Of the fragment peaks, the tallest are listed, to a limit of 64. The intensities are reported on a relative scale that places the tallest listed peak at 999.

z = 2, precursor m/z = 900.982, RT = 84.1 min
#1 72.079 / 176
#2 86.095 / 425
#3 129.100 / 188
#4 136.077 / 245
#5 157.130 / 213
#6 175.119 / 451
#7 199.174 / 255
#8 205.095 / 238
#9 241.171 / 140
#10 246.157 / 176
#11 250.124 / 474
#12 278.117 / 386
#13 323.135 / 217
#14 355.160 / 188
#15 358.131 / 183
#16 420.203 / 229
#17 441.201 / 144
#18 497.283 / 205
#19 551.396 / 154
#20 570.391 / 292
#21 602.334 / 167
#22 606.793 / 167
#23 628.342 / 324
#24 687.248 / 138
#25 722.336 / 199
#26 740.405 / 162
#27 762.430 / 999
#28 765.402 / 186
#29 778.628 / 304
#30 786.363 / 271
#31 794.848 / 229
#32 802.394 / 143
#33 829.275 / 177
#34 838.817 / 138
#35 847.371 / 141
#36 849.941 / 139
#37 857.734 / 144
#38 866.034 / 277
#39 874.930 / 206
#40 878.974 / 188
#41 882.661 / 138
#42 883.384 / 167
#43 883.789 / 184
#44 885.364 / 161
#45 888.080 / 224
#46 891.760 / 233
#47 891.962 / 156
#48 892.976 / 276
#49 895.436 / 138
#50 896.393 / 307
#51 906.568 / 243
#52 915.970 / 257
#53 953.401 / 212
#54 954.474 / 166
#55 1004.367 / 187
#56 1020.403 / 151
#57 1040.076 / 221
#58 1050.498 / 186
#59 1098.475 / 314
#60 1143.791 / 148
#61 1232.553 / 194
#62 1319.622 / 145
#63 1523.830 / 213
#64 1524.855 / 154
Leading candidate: NYPYDELTHVPLIVK
Reliability: uncertain
Close rivals: none
Neutral mass: 1799.949 Da
What each peak is:
#1 72.079 / 176 [immonium V]
#2 86.095 / 425 [immonium L/I]
#3 129.100 / 188 [unassigned]
#4 136.077 / 245 [immonium Y]
#5 157.130 / 213 [unassigned]
#6 175.119 / 451 [unassigned]
#7 199.174 / 255 [unassigned]
#8 205.095 / 238 [unassigned]
#9 241.171 / 140 [unassigned]
#10 246.157 / 176 [unassigned]
#11 250.124 / 474 [unassigned]
#12 278.117 / 386 [b2]
#13 323.135 / 217 [unassigned]
#14 355.160 / 188 [unassigned]
#15 358.131 / 183 [unassigned]
#16 420.203 / 229 [unassigned]
#17 441.201 / 144 [unassigned]
#18 497.283 / 205 [unassigned]
#19 551.396 / 154 [unassigned]
#20 570.391 / 292 [unassigned]
#21 602.334 / 167 [unassigned]
#22 606.793 / 167 [unassigned]
#23 628.342 / 324 [unassigned]
#24 687.248 / 138 [unassigned]
#25 722.336 / 199 [unassigned]
#26 740.405 / 162 [unassigned]
#27 762.430 / 999 [y13++]
#28 765.402 / 186 [unassigned]
#29 778.628 / 304 [unassigned]
#30 786.363 / 271 [unassigned]
#31 794.848 / 229 [unassigned]
#32 802.394 / 143 [unassigned]
#33 829.275 / 177 [unassigned]
#34 838.817 / 138 [unassigned]
#35 847.371 / 141 [unassigned]
#36 849.941 / 139 [unassigned]
#37 857.734 / 144 [unassigned]
#38 866.034 / 277 [unassigned]
#39 874.930 / 206 [unassigned]
#40 878.974 / 188 [unassigned]
#41 882.661 / 138 [unassigned]
#42 883.384 / 167 [unassigned]
#43 883.789 / 184 [unassigned]
#44 885.364 / 161 [unassigned]
#45 888.080 / 224 [unassigned]
#46 891.760 / 233 [unassigned]
#47 891.962 / 156 [parent-H2O++]
#48 892.976 / 276 [unassigned]
#49 895.436 / 138 [unassigned]
#50 896.393 / 307 [unassigned]
#51 906.568 / 243 [y8]
#52 915.970 / 257 [unassigned]
#53 953.401 / 212 [unassigned]
#54 954.474 / 166 [unassigned]
#55 1004.367 / 187 [unassigned]
#56 1020.403 / 151 [unassigned]
#57 1040.076 / 221 [unassigned]
#58 1050.498 / 186 [unassigned]
#59 1098.475 / 314 [unassigned]
#60 1143.791 / 148 [unassigned]
#61 1232.553 / 194 [b10]
#62 1319.622 / 145 [unassigned]
#63 1523.830 / 213 [y13]
#64 1524.855 / 154 [unassigned]

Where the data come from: The sample derives from Haloferax mediterranei ATCC 33500. Recorded for this sample: strain: R-4 (ATCC 33500); material: membrane fraction (detergent micelles); genotype: wild type; treatment: anaerobic with 50 mM nitrate (denitrifying); time: 6 days anaerobic incubation; medium: 20% salt water with 0.5% yeast extract; extract: Triton X-100 solubilised membrane proteins; method: reversed-phase peptide LC, positive ESI QTOF, Auto MS/MS. The peptides come from proteins digested with trypsin. The peptide ions were fragmented by CID.